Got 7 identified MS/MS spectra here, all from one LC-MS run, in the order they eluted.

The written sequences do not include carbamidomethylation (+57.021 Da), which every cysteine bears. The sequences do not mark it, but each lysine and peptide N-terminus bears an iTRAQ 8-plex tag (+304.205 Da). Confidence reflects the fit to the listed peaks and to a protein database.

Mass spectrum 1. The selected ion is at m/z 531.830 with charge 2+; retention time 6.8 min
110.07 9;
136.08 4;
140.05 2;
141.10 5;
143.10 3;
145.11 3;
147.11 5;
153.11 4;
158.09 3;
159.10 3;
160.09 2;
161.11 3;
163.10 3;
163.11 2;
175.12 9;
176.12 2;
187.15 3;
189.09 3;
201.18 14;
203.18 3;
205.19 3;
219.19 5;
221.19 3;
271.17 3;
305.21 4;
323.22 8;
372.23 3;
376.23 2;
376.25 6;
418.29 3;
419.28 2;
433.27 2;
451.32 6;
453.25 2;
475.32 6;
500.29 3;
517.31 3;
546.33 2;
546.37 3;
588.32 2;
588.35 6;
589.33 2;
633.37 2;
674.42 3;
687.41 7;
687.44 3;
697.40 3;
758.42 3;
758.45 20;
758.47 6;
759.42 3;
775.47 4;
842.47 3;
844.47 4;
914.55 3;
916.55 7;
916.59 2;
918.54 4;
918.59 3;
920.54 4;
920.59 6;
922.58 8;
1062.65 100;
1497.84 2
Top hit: AVAQTIR - very strong, 99%
Assignments: 158.09 = y1-17 | 175.12 = y1 | 271.17 = y2-17 | 305.21 = intact tag | 372.23 = y3-17 | 376.25 = b1 | 475.32 = b2 | 500.29 = y4-17 | 517.31 = y4 | 588.35 = y5 | 674.42 = b4 | 687.41 = y6 | 758.45 = b5-17 | 775.47 = b5 | 1062.65 = parent

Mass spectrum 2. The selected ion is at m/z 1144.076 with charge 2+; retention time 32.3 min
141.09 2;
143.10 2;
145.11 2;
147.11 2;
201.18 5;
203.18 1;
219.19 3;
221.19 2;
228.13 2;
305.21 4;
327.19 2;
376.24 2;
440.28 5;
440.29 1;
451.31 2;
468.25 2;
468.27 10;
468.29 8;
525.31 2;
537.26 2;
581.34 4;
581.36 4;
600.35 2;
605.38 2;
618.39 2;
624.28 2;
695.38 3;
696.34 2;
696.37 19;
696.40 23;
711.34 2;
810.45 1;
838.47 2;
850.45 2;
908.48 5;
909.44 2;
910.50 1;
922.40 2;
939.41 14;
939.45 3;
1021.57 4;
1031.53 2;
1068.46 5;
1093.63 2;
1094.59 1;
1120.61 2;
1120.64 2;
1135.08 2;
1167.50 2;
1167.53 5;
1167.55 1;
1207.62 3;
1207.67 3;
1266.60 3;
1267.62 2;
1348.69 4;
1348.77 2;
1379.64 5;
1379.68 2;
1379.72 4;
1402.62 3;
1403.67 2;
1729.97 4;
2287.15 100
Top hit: YIDPDLVVEPMSSTSSSR - very strong, 99%
Assignments: 440.28 = a1 | 468.27 = b1 | 537.26 = y5 | 581.36 = b2 | 624.28 = y6 | 696.40 = b3 | 908.48 = b5 | 922.40 = y9-17 | 939.41 = y9 | 1021.57 = b6 | 1068.46 = y10 | 1120.61 = b7 | 1135.08 = parent-18^2 | 1167.53 = y11 | 1266.60 = y12 | 1379.68 = y13

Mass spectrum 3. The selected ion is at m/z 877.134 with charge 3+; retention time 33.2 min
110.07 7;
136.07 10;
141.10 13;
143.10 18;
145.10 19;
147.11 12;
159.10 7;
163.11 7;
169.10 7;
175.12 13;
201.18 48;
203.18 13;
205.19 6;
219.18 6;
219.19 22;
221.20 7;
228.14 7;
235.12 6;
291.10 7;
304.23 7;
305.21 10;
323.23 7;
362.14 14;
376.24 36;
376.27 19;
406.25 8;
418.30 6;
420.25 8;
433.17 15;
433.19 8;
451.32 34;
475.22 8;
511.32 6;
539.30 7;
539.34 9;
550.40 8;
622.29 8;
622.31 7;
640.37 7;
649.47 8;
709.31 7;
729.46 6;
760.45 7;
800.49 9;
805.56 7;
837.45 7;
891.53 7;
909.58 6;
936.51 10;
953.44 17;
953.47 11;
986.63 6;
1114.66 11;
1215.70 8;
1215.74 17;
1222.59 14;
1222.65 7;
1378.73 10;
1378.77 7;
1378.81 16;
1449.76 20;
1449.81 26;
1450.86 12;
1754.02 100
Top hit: DSDSPFPTAPGYDVAGVVVK - strong, 90%
Assignments: 136.07 = imm Y | 451.32 = y1 | 550.40 = y2 | 622.29 = b3 | 649.47 = y3 | 805.56 = y5 | 953.44 = b6 | 1222.59 = b9
Probable co-eluting peptide: AYTQSVATLNLLR [z=2] - 175.12 = y1 | 729.46 = y6 | 1114.66 = y10 | 1215.70 = y11 | 1378.77 = y12

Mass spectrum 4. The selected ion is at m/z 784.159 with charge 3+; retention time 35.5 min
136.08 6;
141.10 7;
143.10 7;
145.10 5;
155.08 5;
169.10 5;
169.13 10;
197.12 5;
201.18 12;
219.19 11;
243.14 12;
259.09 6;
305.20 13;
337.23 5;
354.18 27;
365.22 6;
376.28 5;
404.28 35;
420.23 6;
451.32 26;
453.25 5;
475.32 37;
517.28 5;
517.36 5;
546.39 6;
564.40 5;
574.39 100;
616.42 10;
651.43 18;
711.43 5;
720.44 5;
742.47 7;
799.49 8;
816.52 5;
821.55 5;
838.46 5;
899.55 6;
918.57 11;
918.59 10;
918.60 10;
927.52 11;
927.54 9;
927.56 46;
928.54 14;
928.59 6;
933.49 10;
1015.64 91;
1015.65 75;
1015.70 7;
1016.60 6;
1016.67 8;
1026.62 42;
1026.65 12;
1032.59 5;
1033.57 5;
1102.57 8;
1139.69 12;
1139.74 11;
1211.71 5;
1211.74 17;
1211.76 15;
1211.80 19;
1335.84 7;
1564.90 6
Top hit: VAVPAGQVLPVPPGISLK - very strong, 99%
Assignments: 155.08 = internal-PG | 169.10 = internal-PA | 354.18 = internal-PAGQ | 376.28 = a1 | 404.28 = b1 | 451.32 = y1 | 475.32 = b2 | 546.39 = a3 | 564.40 = y2 | 574.39 = b3 | 651.43 = y3 | 742.47 = b5 | 799.49 = b6 | 821.55 = y5 | 899.55 = a7 | 918.59 = y6 | 927.56 = b7 | 1015.65 = y7 | 1026.62 = b8 | 1139.69 = b9 | 1211.76 = y9 | 1335.84 = b11

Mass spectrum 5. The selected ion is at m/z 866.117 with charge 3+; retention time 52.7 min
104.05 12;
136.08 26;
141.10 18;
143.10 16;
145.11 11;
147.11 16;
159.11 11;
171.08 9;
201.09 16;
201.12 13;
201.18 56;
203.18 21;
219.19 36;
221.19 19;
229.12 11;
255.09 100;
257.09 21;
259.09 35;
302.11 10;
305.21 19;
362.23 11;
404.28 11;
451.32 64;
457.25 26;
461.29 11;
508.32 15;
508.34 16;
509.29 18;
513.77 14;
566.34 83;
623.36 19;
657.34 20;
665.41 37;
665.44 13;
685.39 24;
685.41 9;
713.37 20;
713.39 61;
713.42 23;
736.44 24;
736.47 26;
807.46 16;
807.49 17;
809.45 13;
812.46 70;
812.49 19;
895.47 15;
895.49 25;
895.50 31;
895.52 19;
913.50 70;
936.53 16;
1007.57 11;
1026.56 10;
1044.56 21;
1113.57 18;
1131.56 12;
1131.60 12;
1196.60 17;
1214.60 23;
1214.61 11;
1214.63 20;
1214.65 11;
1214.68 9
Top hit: GFGFVTMSTVEEAEAAVDK - very strong, 99%
Assignments: 104.05 = imm M | 362.23 = b1 | 451.32 = y1 | 566.34 = y2 | 665.41 = y3 | 713.39 = b4 | 736.44 = y4 | 807.49 = y5 | 812.46 = b5 | 895.50 = b6-18 | 913.50 = b6 | 936.53 = y6 | 1007.57 = y7 | 1044.56 = b7 | 1113.57 = b8-18 | 1131.56 = b8 | 1214.61 = b9-18

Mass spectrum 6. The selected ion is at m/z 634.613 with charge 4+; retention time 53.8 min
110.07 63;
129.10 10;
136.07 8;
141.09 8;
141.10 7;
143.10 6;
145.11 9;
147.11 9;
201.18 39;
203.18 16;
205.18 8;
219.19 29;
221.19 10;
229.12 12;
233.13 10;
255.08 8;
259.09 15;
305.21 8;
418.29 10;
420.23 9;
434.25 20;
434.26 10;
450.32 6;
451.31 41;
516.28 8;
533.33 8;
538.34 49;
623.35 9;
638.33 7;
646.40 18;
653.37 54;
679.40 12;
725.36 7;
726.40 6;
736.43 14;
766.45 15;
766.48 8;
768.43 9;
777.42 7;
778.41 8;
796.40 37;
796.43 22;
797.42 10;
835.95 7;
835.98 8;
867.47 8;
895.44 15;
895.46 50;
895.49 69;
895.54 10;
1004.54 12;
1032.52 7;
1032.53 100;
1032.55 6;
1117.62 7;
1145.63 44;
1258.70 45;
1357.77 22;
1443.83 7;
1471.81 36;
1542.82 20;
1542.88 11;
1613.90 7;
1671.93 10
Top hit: EFGSAVHILVNAAGVLDSK - very strong, 99%
Assignments: 110.07 = imm H | 305.21 = intact tag | 434.25 = b1 | 451.31 = y1 | 538.34 = y2 | 638.33 = b3 | 653.37 = y3 | 679.40 = b10^2 | 725.36 = b4 | 766.45 = y4 | 778.41 = b5-18 | 796.40 = b5 | 835.95 = b14^2 | 895.49 = b6 | 1004.54 = a7 | 1032.55 = b7 | 1117.62 = a8 | 1145.63 = b8 | 1258.70 = b9 | 1357.77 = b10 | 1471.81 = b11 | 1542.88 = b12 | 1613.90 = b13

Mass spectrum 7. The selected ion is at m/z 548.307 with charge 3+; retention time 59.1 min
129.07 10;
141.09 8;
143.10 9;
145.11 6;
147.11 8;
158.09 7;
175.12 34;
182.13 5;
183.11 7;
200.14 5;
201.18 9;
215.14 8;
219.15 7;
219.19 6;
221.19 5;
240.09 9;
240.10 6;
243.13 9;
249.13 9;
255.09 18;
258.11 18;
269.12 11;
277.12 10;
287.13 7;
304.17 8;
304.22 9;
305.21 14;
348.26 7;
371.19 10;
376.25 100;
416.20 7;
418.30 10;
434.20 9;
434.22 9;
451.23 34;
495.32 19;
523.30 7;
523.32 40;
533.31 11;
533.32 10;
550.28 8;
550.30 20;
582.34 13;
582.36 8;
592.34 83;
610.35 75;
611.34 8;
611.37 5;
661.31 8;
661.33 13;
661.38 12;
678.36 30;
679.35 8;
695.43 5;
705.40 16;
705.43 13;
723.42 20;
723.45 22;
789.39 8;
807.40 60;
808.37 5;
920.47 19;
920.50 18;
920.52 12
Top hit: AFSIIEQVFER - very strong, 99%
Assignments: 158.09 = y1-17 | 175.12 = y1 | 243.13 = internal-IE | 258.11 = internal-EQ | 277.12 = internal-FE | 287.13 = y2-17 | 304.17 = y2 | 348.26 = a1 | 371.19 = internal-IEQ | 376.25 = b1 | 434.20 = y3-17 | 451.23 = y3 | 495.32 = a2 | 523.32 = b2 | 550.30 = y4 | 582.36 = a3 | 592.34 = b3-18 | 610.35 = b3 | 661.33 = y5-17 | 678.36 = y5 | 705.43 = b4-18 | 723.42 = b4 | 789.39 = y6-18 | 807.40 = y6 | 920.47 = y7

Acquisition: This one is from Arachis hypogaea. Recorded for this sample: run type: fraction series; material: shell; extract: high-pH reversed-phase peptide fraction; itraq channels: mixed treatment conditions. The proteins were cleaved with trypsin. Spectrometer: TripleTOF 5600.